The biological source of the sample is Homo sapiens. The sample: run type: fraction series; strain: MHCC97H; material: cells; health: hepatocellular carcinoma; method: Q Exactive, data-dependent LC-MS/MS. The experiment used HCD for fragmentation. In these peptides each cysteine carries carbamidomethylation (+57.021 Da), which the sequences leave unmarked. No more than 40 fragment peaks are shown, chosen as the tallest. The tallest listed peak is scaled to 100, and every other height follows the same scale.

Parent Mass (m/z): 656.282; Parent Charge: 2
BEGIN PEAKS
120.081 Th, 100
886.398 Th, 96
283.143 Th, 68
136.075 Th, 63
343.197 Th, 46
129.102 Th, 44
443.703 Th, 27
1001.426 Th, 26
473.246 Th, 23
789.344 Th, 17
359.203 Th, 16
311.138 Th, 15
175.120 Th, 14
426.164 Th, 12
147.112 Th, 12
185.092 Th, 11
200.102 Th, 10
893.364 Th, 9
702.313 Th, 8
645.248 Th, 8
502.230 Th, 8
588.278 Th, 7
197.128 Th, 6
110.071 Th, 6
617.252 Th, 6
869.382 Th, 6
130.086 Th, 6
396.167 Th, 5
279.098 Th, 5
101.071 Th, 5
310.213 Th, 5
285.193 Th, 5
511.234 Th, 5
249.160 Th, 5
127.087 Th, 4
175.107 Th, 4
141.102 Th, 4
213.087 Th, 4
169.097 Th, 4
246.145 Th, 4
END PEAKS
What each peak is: y1 +R at 175.120 | y3 +PS at 359.203 | y4 +N at 473.246 | y5 +D at 588.278 | y6 +N at 702.313 | y7 +S at 789.344 | y8 +P at 886.398 | y8 2+ at 443.703 | y9 +D at 1001.426 | b2 +FY at 311.138 | b3 +D at 426.164 | a2 at 283.143 | internal-PS at 185.092 | internal-DP at 213.087 | internal-YD at 279.098 | F immonium at 120.081 | Y immonium at 136.075
Assignment: FYDPSNDNPSR 0.99
Formula: C56H78N16O21 | Bond coverage: 8 of 10 | Precursor neutral mass: 1310.549 Da